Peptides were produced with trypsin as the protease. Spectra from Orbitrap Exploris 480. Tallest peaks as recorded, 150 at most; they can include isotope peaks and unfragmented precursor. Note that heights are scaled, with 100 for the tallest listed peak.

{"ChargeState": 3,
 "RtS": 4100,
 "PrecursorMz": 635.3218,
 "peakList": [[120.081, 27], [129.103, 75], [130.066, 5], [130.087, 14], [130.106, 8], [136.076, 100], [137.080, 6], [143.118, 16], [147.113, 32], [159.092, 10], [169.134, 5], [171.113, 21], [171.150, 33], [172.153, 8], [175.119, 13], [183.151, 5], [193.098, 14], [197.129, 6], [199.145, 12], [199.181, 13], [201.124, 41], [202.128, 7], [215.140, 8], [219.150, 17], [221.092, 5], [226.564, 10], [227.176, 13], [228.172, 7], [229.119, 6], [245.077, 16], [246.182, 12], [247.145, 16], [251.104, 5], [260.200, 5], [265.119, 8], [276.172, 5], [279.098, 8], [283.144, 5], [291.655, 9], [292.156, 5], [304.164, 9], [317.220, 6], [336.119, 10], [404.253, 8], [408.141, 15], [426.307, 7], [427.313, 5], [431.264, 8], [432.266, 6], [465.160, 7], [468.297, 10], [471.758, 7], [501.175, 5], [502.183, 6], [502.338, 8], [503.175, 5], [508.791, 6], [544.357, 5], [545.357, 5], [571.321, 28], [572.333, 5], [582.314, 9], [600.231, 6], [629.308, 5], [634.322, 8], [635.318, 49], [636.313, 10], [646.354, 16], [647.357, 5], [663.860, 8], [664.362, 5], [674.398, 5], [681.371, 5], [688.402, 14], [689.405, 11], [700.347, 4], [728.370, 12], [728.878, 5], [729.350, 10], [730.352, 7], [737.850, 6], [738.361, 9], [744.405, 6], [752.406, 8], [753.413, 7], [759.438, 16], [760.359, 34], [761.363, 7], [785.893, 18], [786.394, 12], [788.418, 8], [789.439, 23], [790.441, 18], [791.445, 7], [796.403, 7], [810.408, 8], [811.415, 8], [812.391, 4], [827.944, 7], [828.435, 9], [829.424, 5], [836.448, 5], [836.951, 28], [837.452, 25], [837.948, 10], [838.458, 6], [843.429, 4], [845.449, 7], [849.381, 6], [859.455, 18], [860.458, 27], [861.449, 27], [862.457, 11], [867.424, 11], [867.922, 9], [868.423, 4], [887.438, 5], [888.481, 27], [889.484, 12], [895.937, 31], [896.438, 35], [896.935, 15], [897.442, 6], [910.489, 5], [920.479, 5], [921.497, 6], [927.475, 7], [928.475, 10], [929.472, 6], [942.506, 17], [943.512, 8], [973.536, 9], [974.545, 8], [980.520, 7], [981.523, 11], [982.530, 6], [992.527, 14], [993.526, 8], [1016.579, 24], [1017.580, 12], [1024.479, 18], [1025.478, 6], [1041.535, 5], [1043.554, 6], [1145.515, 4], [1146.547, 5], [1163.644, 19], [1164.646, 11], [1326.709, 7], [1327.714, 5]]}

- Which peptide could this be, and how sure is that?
  LGYDEYFKEINQSAVK
Estimated confidence: confident, 99%
Runners-up: n/a

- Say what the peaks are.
  136.076 [immonium Y], 129.103 [y1-H2O], 635.318 [parent³⁺], 896.438 [y15²⁺ isotope], 147.113 [y1], 895.937 [y15²⁺], 120.081 [immonium F], 888.481 [y8], 1016.579 [y9], 171.113 [b2], 1163.644 [y10], 785.893 [y13²⁺], 759.438 [y7], 646.354 [y6], 143.118 [a2], 408.141 [internal-YDE], 896.935 [y15²⁺ 2nd isotope], 130.087 [y1-NH3], 1017.580 [y9 isotope], 246.182 [y2], 786.394 [y13²⁺ isotope], 889.484 [y8 isotope], 867.424 [y14²⁺], 1164.646 [y10 isotope], 336.119 [internal-GYD], 867.922 [y14²⁺ isotope], 404.253 [y4], 130.106 [y1-H2O isotope], 663.860 [y11²⁺], 228.172 [y2-H2O], 465.160 [internal-GYDE], 1326.709 [y11], 137.080 [immonium Y isotope], 897.442 [y15²⁺ 3rd isotope], 317.220 [y3], 508.791 [y9²⁺], 664.362 [y11²⁺ isotope], 647.357 [y6 isotope], 1327.714 [y11 isotope], 868.423 [y14²⁺ 2nd isotope], 1145.515 [b9]
Probable second peptide in the scan: DIPVRNDVAMTGEITLR, 3+, precursor 634.00. Ions: 175.119 [y1], 229.119 [b2], 502.338 [y4], 688.402 [y6], 810.408 [b7], 980.520 [b9]